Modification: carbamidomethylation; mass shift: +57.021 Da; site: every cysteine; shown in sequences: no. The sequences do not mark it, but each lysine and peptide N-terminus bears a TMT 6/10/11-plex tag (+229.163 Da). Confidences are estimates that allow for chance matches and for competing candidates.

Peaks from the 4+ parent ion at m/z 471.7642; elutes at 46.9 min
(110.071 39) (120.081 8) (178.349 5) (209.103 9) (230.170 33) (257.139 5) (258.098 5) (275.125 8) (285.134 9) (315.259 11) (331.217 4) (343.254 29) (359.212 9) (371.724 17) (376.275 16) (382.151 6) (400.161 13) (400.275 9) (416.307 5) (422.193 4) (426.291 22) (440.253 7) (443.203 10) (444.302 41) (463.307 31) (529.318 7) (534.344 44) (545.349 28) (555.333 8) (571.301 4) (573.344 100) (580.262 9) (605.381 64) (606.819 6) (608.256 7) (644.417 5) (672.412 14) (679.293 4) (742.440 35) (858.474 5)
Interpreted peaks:
* 376.275 = y1 +K
* 463.307 = y2 +S
* 534.344 = y3 +A
* 605.381 = y4 +A
* 742.440 = y5 +H
* 371.724 = y5^2+
* 440.253 = y6^2+ +H
* 571.301 = y8^2+ +DF
* 606.819 = y9^2+ +A
* 343.254 = b1 +L
* 444.302 = b2 +T
* 573.344 = b3 +E
* 672.412 = b4 +V
* 858.474 = b6 +AD
* 426.291 = b2-H2O
* 555.333 = b3-H2O
* 315.259 = a1
* 416.307 = a2
* 545.349 = a3
* 644.417 = a4
* 209.103 = internal HA
* 257.139 = internal FH-CO
* 275.125 = internal HH
* 285.134 = internal FH
* 400.161 = internal DFH
* 422.193 = internal FHH
* 110.071 = H immonium
* 120.081 = F immonium
* 230.170 = tag ion
Best candidate: LTEVADFHHAASK
Certainty: 99%
Next best: none
Molecular formula: C79[13C]8H136N20[15N]2O24; Calculated mass: 1883.0307 Da; Mass error: -1.6 ppm; Intensity explained: 89%; Backbone bonds with an ion: 12 of 12; Source protein: Ectopic P granules protein 5 homolog (EPG5, Q9HCE0); Position in protein: 1356-1368; Observed mass: 1883.028 Da; Stretches of unproven order: none

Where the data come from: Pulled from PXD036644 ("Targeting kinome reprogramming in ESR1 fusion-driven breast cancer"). The study covers Homo sapiens and Mus musculus. Sample conditions: material: patient-derived xenograft tumor; clinical group: ER-positive breast cancer; fraction: 04. Proteins were digested with trypsin. The peptide ions were fragmented by HCD; the mass spectrometer was LTQ Orbitrap.